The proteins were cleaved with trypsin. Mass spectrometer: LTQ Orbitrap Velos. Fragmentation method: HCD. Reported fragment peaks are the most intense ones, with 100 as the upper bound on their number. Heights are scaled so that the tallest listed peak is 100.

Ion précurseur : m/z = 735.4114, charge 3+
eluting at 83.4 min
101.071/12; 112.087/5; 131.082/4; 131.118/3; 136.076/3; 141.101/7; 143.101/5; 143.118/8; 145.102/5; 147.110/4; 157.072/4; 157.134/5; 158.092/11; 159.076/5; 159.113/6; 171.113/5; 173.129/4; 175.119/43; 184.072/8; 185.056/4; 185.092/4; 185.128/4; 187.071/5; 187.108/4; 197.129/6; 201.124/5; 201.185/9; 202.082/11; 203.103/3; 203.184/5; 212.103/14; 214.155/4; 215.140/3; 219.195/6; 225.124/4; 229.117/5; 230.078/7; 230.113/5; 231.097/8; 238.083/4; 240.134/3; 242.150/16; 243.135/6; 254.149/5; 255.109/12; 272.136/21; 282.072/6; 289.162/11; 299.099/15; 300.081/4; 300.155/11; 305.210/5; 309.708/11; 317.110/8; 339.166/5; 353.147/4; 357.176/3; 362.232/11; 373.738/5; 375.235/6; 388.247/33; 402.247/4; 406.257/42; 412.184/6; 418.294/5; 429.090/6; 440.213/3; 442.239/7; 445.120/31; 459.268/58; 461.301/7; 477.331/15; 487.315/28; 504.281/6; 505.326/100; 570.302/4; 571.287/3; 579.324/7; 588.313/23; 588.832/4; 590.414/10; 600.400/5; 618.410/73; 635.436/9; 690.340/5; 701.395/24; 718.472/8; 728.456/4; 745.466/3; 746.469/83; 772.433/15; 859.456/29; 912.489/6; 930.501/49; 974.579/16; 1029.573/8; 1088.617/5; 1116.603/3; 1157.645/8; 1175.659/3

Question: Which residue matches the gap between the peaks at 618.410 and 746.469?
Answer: Difference 128.059, in line with glutamine (Q) (residue mass 128.059).

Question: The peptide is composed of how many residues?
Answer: A total of 18 residues.

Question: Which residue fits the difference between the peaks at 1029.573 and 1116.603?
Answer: Spacing 87.030 -> serine (S), residue mass 87.032.

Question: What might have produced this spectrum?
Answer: {"[iTRAQ8plex]-TVLQIDNSVASALEGINR": "99%"}

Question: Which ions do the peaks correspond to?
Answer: 101.071 imm. Q, 112.087 imm. R-NH3, 131.082 int(AS-CO), 143.118 int(VA-CO), 157.134 int(AL-CO), 158.092 y1-NH3+, 159.076 int(AS), 159.113 int(SV-CO), 171.113 int(VA), 175.119 y1+, 184.072 int(NS-H2O), 185.128 int(AL), 187.071 int(EG), 187.108 int(SV), 201.124 int(ID-CO), 202.082 int(NS), 212.103 int(ASA-H2O), 214.155 int(LQ-CO), 215.140 int(LE-CO), 225.124 int(LE-H2O), 229.117 int(ID), 230.078 int(DN), 230.113 int(ASA), 242.150 int(LQ), 243.135 int(LE), 272.136 y2-NH3+, 289.162 y2+, 299.099 int(DNS-H2O), 300.155 int(LEG), 305.210 whole tag, 317.110 int(DNS), 357.176 int(QID), 402.247 y3+, 406.257 b1+, 442.239 y4-NH3+, 459.268 y4+, 477.331 a2+, 487.315 b2-H2O+, 505.326 b2+, 570.302 y5-H2O+, 571.287 y5-NH3+, 588.313 y5+, 590.414 a3+, 600.400 b3-H2O+, 618.410 b3+, 701.395 y6+, 718.472 a4+, 728.456 b4-H2O+, 746.469 b4+, 772.433 y7+, 859.456 y8+, 912.489 y9-H2O+, 930.501 y9+, 974.579 b6+, 1029.573 y10+, 1088.617 b7+, 1116.603 y11+, 1157.645 b8-H2O+, 1175.659 b8+

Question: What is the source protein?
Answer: Mitochondrial import receptor subunit TOM34 (Tomm34, Q3KRD5, Rattus norvegicus), residues 110 to 127.